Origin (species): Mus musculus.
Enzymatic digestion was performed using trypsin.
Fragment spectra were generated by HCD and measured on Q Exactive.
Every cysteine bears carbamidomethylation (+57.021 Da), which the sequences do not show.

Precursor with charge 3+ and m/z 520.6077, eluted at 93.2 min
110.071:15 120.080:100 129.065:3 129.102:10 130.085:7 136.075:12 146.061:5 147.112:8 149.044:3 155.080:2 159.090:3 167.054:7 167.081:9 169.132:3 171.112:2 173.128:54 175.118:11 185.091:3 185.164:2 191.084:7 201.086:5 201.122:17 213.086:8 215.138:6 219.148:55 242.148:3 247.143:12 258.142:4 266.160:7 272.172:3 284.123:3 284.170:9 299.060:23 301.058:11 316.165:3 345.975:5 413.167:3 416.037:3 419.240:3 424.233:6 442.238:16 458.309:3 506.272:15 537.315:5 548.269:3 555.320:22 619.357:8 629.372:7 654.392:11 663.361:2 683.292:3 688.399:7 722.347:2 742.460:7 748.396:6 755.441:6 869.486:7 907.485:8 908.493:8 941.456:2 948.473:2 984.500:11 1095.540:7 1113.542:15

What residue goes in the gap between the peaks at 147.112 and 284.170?
Gap of 137.058 observed, consistent with residue mass 137.059 for histidine (H).

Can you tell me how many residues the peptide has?
Peptide length = 14 residues.

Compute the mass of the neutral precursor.
The calculation (m/z − 1.00728) × 3 returns 1558.801 Da.

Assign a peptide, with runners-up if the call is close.
FVSIEDNTVLGTHK
Confidence: 99%
Lower-ranked matches: n/a

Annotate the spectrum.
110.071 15 imm. H
120.080 100 imm. F
129.065 3 ?
129.102 10 y1-H2O+
130.085 7 y1-NH3+
136.075 12 ?
146.061 5 ?
147.112 8 y1+
149.044 3 ?
155.080 2 ?
159.090 3 ?
167.054 7 ?
167.081 9 ?
169.132 3 ?
171.112 2 int(LG)
173.128 54 int(SI-CO)
175.118 11 ?
185.091 3 ?
185.164 2 ?
191.084 7 ?
201.086 5 ?
201.122 17 int(SI)
213.086 8 ?
215.138 6 ?
219.148 55 a2+
242.148 3 ?
247.143 12 b2+
258.142 4 ?
266.160 7 y2-H2O+
272.172 3 ?
284.123 3 ?
284.170 9 y2+
299.060 23 ?
301.058 11 ?
316.165 3 b3-H2O+
345.975 5 ?
413.167 3 ?
416.037 3 ?
419.240 3 ?
424.233 6 y4-H2O+
442.238 16 y4+
458.309 3 ?
506.272 15 ?
537.315 5 y5-H2O+
548.269 3 y10-H2O++
555.320 22 y5+
619.357 8 ?
629.372 7 ?
654.392 11 y6+
663.361 2 ?
683.292 3 ?
688.399 7 ?
722.347 2 ?
742.460 7 ?
748.396 6 ?
755.441 6 y7+
869.486 7 y8+
907.485 8 ?
908.493 8 ?
941.456 2 ?
948.473 2 ?
984.500 11 y9+
1095.540 7 y10-H2O+
1113.542 15 y10+

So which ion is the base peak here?
The m/z 120.080 peak is imm. F, meaning the immonium ion of phenylalanine.

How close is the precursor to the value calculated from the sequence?
Against the calculated m/z of 520.6070, the error is +1.4 ppm.

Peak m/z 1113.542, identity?
mz=1113.542; ion=y10+; description=the last 10 residues (EDNTVLGTHK), charge 1+